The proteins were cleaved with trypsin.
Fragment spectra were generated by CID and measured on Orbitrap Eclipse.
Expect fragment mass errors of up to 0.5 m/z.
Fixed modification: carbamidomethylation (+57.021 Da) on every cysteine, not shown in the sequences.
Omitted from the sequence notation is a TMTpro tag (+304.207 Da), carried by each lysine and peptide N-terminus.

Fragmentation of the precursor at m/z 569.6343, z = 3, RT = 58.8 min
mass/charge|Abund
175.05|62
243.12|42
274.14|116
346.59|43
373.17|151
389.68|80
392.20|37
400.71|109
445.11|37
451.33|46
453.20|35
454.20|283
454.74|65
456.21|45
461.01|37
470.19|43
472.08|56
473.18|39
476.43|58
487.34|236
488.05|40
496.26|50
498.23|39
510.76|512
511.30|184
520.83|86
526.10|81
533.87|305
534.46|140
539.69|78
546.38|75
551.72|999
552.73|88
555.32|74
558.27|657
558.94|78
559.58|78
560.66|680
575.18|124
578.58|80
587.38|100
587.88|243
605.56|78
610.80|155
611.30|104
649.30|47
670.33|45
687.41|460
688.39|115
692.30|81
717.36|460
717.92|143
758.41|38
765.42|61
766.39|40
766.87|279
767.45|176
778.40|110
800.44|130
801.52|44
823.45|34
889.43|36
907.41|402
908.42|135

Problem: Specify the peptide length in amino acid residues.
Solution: Its length is 13 residues.

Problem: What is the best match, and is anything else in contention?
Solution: AASDEELEANVVR
Conf.: 99%

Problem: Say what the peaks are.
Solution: 558.27 y(5), 510.76 b(7)++, 717.36 b(11)++, 687.41 y(6), 907.41 b(6), 454.20 b(6)++, 766.87 b(12)++, 487.34 y(4), 610.80 b(9)++, 373.17 y(3), 908.42 b(6) isotope, 800.44 y(7), 575.18 b(8)++, 274.14 y(2), 688.39 y(6) isotope, 778.40 b(5), 400.71 y(7)++, 587.38 y(10)++, 520.83 y(9)-H2O++, 175.05 y(1), 649.30 b(4), 670.33 y(6)-NH3, 801.52 y(7) isotope, 889.43 b(6)-H2O

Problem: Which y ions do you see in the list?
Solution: y1, y2, y3, y4, y5, y6, y7 and y10.

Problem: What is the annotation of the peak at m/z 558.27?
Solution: Ion y(5) is the peak at m/z 558.27: the last 5 residues (ANVVR), charge 1+.